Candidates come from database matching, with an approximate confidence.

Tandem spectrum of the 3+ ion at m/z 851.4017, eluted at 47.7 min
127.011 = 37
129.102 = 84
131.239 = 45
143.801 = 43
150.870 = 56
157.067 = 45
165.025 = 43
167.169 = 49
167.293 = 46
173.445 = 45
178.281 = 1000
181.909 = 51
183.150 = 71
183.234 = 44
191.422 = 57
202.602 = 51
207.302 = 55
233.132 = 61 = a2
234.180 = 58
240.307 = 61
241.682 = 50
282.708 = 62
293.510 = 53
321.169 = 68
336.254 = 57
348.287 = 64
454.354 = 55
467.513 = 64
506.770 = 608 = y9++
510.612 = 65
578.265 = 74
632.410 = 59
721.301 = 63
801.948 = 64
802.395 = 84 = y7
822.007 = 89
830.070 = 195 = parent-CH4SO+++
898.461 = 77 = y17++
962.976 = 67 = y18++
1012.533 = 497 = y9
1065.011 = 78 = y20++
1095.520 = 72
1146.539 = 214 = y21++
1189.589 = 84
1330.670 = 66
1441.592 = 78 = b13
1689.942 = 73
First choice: M[Oxidation]IYGM[Oxidation]EANLVDDGVPIAYNAAHR [0.90]
Modifications: oxidation on M1 and oxidation on M5; Calculated monoisotopic mass: 2551.1835 Da; Precursor error: -0.1 ppm; Share of listed intensity explained: 39%; Taxon: Bacillus subtilis; Order not fixed by the main ion series: M1-I2, G4-M5, A7-G13, P15-I16, A17-R23

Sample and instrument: Organism of origin: Bacillus subtilis subsp. subtilis str. 168. Sample conditions: strain: 168; material: cells, soluble proteome; treatment: in-cell crosslinking with DSSO; extract: crosslinked peptides enriched by cation exchange and size exclusion chromatography. The peptides come from proteins digested with trypsin. The instrument used was Orbitrap Fusion Lumos.